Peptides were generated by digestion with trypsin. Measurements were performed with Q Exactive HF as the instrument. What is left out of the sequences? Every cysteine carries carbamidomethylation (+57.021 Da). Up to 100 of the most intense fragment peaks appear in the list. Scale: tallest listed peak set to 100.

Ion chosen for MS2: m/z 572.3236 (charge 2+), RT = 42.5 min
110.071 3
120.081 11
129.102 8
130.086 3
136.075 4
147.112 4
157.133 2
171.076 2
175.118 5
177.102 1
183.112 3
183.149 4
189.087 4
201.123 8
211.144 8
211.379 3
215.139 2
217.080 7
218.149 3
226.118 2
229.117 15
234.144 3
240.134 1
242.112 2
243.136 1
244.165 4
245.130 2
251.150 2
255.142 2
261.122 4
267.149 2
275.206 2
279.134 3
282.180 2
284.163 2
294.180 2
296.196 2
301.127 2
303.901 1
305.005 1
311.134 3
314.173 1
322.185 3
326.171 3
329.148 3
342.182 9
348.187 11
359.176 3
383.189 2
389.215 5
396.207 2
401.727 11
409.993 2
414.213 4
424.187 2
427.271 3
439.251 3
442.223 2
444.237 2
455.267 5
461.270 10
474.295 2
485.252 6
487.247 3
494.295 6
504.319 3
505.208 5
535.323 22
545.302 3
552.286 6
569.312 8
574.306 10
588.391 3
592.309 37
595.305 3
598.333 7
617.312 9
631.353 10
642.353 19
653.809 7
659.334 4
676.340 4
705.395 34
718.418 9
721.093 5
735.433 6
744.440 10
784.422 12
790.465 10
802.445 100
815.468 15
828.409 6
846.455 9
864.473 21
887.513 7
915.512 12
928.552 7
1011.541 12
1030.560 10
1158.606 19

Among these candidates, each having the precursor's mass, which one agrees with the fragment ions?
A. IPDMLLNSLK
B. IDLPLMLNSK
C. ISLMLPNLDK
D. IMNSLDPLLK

B, IDLPLMLNSK. Series b and y, matched ions: 5 for A, 11 for B, 3 for C and 4 for D.

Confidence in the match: 0.99
Explained peaks:
  147.112 y1 +K
  234.144 y2 +S
  348.187 y3 +N
  461.270 y4 +L
  592.309 y5 +M
  705.395 y6 +L
  802.445 y7 +P
  401.727 y7^2
  1030.560 y9 +DL
  229.117 b2 +ID
  439.251 b4 +LP
  129.102 y1-H2O
  130.086 y1-NH3
  201.123 a2
  326.171 int. DLP
  342.182 int. PLM
  359.176 int. MLN
  455.267 int. LPLM
  569.312 int. PLMLN